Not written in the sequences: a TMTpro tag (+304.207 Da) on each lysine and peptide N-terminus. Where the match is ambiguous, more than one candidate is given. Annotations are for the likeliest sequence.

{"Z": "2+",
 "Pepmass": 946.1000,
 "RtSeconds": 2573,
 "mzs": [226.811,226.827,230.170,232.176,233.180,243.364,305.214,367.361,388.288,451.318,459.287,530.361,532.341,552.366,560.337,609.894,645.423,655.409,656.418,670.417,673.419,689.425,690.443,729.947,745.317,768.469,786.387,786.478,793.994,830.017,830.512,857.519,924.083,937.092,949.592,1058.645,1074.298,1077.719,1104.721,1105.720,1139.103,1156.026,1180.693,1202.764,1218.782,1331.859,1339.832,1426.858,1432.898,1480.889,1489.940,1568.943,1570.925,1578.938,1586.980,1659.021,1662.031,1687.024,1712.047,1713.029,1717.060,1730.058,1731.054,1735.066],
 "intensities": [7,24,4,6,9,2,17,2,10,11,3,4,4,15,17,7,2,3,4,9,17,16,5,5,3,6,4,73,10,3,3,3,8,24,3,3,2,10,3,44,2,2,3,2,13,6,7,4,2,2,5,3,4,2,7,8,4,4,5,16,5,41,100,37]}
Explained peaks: 305.21 is cleaved tag | 451.32 is y1 | 459.29 is b2 | 530.36 is int(KP) | 532.34 is a3 | 552.37 is y2 | 560.34 is b3 | 609.89 is y5++ | 645.42 is a4 | 655.41 is b4-H2O | 670.42 is b7++ | 673.42 is b4 | 689.43 is y3 | 768.47 is y4-H2O | 786.48 is y4 | 937.09 is p-H2O++ | 1077.72 is a5 | 1105.72 is b5 | 1202.76 is b6 | 1218.78 is y5 | 1331.86 is y6 | 1339.83 is b7 | 1432.90 is y7 | 1489.94 is y8
Assignment: PGTIKPHTK
Estimated confidence: almost certain
Other contenders: none found
Chemical formula: C68[13C]21H150N16[15N]6O21 | Precursor mass error: -1.0 ppm | Bond coverage: 8 of 8 | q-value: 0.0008 | Residues the ladder does not order: none

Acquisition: Protease: trypsin. Source instrument: Orbitrap Fusion Lumos.